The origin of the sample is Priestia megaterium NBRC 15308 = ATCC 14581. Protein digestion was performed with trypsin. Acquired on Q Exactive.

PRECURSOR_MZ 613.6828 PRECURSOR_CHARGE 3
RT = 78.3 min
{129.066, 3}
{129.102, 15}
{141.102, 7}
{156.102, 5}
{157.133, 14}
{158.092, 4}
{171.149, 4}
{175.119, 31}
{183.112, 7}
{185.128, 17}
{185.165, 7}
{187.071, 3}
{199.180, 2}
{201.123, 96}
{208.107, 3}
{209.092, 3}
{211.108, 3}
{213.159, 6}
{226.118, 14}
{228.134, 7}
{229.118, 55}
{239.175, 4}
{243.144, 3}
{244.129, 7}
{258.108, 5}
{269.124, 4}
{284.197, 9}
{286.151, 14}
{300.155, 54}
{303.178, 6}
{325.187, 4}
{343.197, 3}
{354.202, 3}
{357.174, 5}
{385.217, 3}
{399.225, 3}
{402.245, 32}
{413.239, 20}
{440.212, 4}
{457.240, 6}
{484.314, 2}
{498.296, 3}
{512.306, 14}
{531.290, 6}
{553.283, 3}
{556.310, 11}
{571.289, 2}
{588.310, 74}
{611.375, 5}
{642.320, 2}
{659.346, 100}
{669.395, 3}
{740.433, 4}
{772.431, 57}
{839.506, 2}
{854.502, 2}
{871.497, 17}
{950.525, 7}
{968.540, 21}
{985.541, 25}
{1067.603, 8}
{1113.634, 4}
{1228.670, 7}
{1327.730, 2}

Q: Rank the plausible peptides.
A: DIALVVDKNVLAGEVQR
Estimated confidence: 99%

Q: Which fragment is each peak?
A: 175.12 is y1, 303.18 is y2, 402.25 is y3, 531.29 is y4, 588.31 is y5, 659.35 is y6, 772.43 is y7, 871.50 is y8, 985.54 is y9, 1113.63 is y10, 1228.67 is y11, 1327.73 is y12, 229.12 is b2, 300.16 is b3, 413.24 is b4, 512.31 is b5, 611.38 is b6, 854.50 is b8, 968.54 is b9, 1067.60 is b10, 158.09 is y1-NH3, 286.15 is y2-NH3, 385.22 is y3-NH3, 571.29 is y5-NH3, 642.32 is y6-NH3, 211.11 is b2-H2O, 950.53 is b9-H2O, 201.12 is a2, 484.31 is a5, 129.07 is internal AG, 157.13 is internal IA-CO, 185.13 is internal IA, 185.17 is internal LV-CO, 187.07 is internal GE, 213.16 is internal LV, 228.13 is internal VQ, 243.14 is internal KN, 244.13 is internal DK, 258.11 is internal AGE, 284.20 is internal ALV, 343.20 is internal VDK, 357.17 is internal EVQ, 457.24 is internal VDKN

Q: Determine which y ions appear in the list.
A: y1, y2, y3, y4, y5, y6, y7, y8, y9, y10, y11 and y12.

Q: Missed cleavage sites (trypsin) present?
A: 1 skipped, after K8.

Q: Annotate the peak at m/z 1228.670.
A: m/z 1228.670 = y11; the last 11 residues (DKNVLAGEVQR), charge 1+.